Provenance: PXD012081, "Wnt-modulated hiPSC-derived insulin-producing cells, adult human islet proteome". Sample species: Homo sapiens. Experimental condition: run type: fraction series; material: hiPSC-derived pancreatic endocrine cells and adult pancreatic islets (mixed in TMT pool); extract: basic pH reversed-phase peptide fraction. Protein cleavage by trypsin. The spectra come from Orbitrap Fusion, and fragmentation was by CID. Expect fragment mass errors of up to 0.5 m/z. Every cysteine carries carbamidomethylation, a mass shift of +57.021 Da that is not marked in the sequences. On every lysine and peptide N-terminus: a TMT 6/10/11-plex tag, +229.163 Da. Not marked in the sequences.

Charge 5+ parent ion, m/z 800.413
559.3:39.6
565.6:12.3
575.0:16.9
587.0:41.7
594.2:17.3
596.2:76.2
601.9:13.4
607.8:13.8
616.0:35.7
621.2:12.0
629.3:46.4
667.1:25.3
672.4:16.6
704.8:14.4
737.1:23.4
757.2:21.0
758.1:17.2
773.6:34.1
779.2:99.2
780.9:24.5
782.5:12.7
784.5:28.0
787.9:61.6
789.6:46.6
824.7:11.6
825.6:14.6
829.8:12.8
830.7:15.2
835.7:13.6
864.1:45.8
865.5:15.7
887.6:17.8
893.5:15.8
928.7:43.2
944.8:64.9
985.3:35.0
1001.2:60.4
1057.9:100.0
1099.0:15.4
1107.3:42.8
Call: KGEREEM(ox)QDAHVILNDITEECRPPSSLITR (confidence 0.90)
Modifications: oxidation on M7
Molecular formula: C162[13C]8H283N47[15N]2O57S2
Calculated mass: 3997.0403 Da
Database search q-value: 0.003
Protein match: Integrin-linked kinase-associated serine/threonine phosphatase 2C (ILKAP, Q9H0C8)
Position in protein: 115-144
Organism: Homo sapiens
Neutral mass: 3997.029 Da
Peaks accounted for:
- 887.6: y15^2
- 944.8: y16^2
- 1001.2: y17^2
- 1057.9: y18^2
- 1107.3: y19^2
- 784.5: y20^3
- 789.6: b9^2
- 893.5: b11^2
- 773.6: y7 or b3